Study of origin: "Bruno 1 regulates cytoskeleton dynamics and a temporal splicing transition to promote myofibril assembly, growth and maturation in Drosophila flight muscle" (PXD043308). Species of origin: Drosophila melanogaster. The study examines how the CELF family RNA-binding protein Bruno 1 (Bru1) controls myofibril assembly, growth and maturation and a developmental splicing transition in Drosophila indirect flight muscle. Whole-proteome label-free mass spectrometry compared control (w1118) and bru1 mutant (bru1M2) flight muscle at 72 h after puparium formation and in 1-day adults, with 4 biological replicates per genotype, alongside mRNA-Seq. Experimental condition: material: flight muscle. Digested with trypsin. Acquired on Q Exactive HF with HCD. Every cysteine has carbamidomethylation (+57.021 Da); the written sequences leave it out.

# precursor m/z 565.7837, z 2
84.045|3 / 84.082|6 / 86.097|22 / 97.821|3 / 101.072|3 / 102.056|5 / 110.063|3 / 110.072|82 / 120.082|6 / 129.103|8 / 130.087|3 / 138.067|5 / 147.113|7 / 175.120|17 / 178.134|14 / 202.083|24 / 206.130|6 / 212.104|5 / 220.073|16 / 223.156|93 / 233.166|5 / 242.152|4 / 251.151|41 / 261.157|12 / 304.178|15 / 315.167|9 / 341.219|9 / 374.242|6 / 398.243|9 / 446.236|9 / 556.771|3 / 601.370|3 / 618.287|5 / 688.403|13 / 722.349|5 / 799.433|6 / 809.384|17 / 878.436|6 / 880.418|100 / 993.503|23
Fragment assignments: 84.05 = imm. E-18; 86.10 = imm. L/I; 102.06 = imm. E; 110.07 = imm. H; 120.08 = imm. F; 175.12 = y1; 223.16 = a2; 251.15 = b2; 304.18 = b3-18; 446.24 = y4; 722.35 = y6; 809.38 = y7; 880.42 = y8; 993.50 = y9
What it could be:
#1 HIASFEAAER | 0.99
PTMs: none
Calculated mass: 1129.5516 Da
Intensity explained: 70%
Bonds covered: 6 of 9
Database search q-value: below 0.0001
From protein: Probable elongation factor 1-beta (eEF1beta, O96827)
Precursor neutral mass: 1129.553 Da
Order not fixed by the main ion series: F5-E6, A7-E9